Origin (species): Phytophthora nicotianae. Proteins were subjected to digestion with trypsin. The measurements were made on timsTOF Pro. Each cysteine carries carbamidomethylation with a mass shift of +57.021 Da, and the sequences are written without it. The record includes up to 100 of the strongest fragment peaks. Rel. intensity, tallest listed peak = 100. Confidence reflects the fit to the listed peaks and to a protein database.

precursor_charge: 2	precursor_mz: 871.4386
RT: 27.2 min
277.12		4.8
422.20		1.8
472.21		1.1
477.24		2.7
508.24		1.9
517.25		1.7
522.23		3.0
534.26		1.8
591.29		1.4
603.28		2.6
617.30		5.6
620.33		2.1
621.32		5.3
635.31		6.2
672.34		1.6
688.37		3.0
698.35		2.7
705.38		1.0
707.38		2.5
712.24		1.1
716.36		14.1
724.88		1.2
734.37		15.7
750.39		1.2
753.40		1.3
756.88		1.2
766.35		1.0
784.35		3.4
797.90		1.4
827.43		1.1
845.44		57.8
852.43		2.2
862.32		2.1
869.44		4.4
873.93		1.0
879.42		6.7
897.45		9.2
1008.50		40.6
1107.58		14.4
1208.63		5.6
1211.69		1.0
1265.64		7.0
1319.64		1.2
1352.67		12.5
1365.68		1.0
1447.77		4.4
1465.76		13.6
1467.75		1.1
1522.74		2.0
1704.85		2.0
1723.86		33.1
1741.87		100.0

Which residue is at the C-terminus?
Lysine, K.

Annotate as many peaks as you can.
277.12: b2; 534.26: b5; 617.30: b6-H2O; 620.33: y6; 635.31: b6; 716.36: b7-H2O; 724.88: y14-NH3 2+; 734.37: b7; 797.90: y15 2+; 827.43: y8-H2O; 845.44: y8; 879.42: b8-H2O; 897.45: b8; 1008.50: y9; 1107.58: y10; 1208.63: y11; 1265.64: y12; 1352.67: y13; 1365.68: b13; 1447.77: y14-H2O; 1465.76: y14; 1741.87: precursor

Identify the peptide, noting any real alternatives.
FEISGTVYPQGSVTEK
Estimated probability: 0.99